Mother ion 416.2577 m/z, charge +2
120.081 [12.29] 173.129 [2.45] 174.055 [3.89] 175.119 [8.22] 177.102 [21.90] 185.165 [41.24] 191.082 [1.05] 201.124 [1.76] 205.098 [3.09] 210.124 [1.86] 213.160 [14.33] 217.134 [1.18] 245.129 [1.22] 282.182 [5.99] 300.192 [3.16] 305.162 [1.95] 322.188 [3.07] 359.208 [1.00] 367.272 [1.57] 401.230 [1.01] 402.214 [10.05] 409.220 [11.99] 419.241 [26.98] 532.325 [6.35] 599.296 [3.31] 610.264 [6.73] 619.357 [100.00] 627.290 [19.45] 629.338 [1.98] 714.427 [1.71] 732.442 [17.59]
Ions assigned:
- y1+, 175.119
- y2+, 322.188
- y3+, 419.241
- y4+, 532.325
- y5+, 619.357
- y6+, 732.442
- b2+, 213.160
- b3+, 300.192
- y2-NH3+, 305.162
- y3-H2O+, 401.230
- y3-NH3+, 402.214
- y6-H2O+, 714.427
- b3-H2O+, 282.182
- a2+, 185.165
- internal LS-CO, 173.129
- internal LS, 201.124
- internal PF-CO, 217.134
- internal PF, 245.129
- imm. F, 120.081
Peptide call: VLSIPFR - 0.99
Modifications: none
Calculated mass: 830.5014 Da
Species: Ferrimicrobium acidiphilum
Specificity: one end was not made by the enzyme

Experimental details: Biological source: Ferrimicrobium acidiphilum DSM 19497. Sample details: strain: DSM 19497; material: cells. The digestion used trypsin. Which instrument and fragmentation? Orbitrap Fusion and HCD.